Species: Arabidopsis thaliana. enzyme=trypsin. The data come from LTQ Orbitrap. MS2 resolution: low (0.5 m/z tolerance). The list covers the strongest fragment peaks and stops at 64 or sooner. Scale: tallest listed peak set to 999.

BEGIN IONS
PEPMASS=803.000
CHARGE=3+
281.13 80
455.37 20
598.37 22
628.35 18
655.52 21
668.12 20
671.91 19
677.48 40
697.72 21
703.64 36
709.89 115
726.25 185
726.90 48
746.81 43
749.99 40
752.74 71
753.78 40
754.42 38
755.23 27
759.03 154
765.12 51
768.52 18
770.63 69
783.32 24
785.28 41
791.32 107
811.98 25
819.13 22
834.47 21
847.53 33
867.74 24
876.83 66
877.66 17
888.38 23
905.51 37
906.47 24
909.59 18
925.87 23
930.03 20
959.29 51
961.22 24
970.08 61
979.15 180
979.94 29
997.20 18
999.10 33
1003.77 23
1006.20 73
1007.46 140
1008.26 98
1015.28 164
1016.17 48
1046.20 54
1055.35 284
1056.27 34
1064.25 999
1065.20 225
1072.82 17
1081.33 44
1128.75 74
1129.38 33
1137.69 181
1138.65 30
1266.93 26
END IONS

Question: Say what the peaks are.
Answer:
1064.25 b19++
1055.35 y10
726.25 b20-H3PO4+++ or b12-NH3++
1137.69 b20++
979.15 b17++
1015.28 b19-H3PO4++
759.03 b6 or b20+++
1007.46 b18++
709.89 b19+++
281.13 y2
876.83 b15++
905.51 b16++
930.03 b17-H3PO4++

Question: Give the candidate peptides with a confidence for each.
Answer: EEKKDEPAEES(+79.97)DGDLGFGLFD - 0.99

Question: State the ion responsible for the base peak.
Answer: Ion: b19++. m/z: 1064.25. Corresponds to the first 19 residues (EEKKDEPAEESDGDLGFGL), charge 2+.